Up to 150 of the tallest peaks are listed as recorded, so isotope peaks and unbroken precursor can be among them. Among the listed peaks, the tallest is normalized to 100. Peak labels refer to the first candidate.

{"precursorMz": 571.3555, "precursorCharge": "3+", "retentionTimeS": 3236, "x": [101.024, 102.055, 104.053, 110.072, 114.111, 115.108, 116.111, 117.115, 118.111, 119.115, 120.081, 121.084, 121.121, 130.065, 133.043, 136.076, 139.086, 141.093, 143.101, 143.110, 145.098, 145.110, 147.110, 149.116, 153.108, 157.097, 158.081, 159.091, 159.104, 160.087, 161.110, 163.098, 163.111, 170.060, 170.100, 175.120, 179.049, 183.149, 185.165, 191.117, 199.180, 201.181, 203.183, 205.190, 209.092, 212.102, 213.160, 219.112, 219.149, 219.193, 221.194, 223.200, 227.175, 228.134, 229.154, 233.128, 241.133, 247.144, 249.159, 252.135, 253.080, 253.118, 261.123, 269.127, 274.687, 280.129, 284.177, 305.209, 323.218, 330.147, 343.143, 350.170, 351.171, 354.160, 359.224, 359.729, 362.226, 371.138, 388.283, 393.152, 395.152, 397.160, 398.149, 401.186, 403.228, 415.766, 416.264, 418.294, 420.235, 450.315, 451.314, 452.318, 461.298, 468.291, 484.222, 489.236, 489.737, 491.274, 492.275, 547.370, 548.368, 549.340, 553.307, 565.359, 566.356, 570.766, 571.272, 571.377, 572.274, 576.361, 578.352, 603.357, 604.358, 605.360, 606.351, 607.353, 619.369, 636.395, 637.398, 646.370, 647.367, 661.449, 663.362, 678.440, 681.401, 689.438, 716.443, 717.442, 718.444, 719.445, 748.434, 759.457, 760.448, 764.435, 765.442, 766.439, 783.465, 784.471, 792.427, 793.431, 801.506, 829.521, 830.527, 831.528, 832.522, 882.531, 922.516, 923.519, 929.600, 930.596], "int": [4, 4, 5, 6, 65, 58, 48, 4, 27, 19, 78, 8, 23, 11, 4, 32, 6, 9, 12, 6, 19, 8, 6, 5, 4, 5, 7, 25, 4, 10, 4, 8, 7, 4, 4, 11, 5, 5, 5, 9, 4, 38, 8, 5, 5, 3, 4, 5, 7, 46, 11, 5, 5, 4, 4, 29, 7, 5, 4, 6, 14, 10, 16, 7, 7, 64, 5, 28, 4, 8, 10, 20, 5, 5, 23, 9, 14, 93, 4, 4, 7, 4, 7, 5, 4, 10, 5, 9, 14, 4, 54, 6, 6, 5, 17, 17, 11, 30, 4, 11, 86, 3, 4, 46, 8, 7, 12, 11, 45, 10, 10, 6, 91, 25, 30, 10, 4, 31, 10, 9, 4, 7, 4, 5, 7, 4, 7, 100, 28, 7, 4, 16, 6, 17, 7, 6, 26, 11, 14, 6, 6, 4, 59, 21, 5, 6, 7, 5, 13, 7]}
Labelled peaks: 451.314 y1; 565.359 y2; 636.395 y3; 783.465 y4; 882.531 y5; 420.235 b1; 491.274 b2; 604.358 b3; 717.442 b4; 830.527 b5; 929.600 b6; 619.369 y3-NH3; 576.361 a3; 305.209 intact tag; 114.111 reporter ion; 115.108 reporter ion; 116.111 reporter ion; 117.115 reporter ion; 118.111 reporter ion; 119.115 reporter ion; 121.121 reporter ion; 452.318 y1 iso1; 492.275 b2 iso1; 605.360 b3 iso1; 637.398 y3 iso1; 718.444 b4 iso1; 719.445 b4 iso2; 784.471 y4 iso1; 831.528 b5 iso1; 930.596 b6 iso1
Peptide: [+304.2054]-DAIILVFANK[+304.2054] (near certain)
Calculated monoisotopic mass: 1711.0494 Da
Precursor mass error: -2.7 ppm
Bond coverage: 9 of 9
Taxon: Penaeus vannamei

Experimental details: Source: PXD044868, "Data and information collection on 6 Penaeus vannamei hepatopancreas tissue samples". The sample comes from Penaeus vannamei. Experimental condition: material: hepatopancreas; treatment: white spot syndrome virus infection; time: 12 h post infection. The digestion used trypsin. The spectra were recorded on Q Exactive HF.